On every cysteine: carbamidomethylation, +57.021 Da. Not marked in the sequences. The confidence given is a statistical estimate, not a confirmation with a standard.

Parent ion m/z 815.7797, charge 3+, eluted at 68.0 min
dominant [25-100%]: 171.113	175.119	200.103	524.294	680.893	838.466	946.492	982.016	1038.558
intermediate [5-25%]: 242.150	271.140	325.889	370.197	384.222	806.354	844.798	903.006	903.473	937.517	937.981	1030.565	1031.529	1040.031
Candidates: {"VAAQLASESIDVTLPGRPVATGHR": "90%"}
Chemical formula: C105H177N33O34; Calculated monoisotopic mass: 2444.3136 Da; Error: +1.5 ppm; Backbone bonds with an ion: 9 of 23; Taxon: Streptococcus pneumoniae; Order not fixed by the main ion series: V1-A2, S7-E8, S9-D11, V12-L14, P15-H23
Peak assignments: b2 = 171.113 | y1 = 175.119 | internal-AQ = 200.103 | b3 = 242.150 | internal-AAQ = 271.140 | internal-AAQL = 384.222 | y10++ = 524.294 | y13++ = 680.893 | y16++ = 838.466 | y18-NH3++ = 937.981 | y18++ = 946.492 | y19++ = 982.016 | y10-NH3 = 1030.565 | y20++ = 1038.558

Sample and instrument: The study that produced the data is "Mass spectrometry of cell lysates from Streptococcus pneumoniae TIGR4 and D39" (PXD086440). The study covers Streptococcus pneumoniae TIGR4 and Streptococcus pneumoniae D39. The sample: strain: TIGR4; genotype: wild type; material: cell lysate; extract: size-exclusion fractions 4-5, >10 kDa, SDS-PAGE band. Digestion of the proteins employed trypsin. MS instrument: Q Exactive HF.